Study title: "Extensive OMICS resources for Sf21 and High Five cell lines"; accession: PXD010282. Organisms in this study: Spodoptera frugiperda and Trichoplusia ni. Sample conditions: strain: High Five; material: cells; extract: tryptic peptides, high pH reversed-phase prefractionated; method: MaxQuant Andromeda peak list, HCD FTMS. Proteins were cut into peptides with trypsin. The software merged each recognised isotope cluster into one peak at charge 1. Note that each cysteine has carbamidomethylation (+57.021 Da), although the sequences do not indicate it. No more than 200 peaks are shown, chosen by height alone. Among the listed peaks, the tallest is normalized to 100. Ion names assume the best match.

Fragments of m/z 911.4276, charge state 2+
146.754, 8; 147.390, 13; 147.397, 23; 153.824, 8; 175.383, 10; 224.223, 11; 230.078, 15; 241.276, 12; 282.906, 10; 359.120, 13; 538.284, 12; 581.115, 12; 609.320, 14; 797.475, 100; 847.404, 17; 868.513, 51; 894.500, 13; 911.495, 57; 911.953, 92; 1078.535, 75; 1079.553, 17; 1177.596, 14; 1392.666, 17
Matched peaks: 230.078 b2; 359.120 b3; 1078.535 y10; 1177.596 y11
Best candidate: DNEATNVSSSESALLER, probable, 90%
Modifications: none; Calculated mass: 1820.8388 Da; Mass error: +1.0 ppm; Share of listed intensity explained: 19%; Cleavages seen: 4 of 16; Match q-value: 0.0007; Protein match: Transcription factor SPT20 homolog (LOC113501739, A0A7E5WE97); Residues: 799-815; Observed mass: 1820.841 Da; Residues whose order the peaks leave open: D1-N2, A4-N6, S8-R17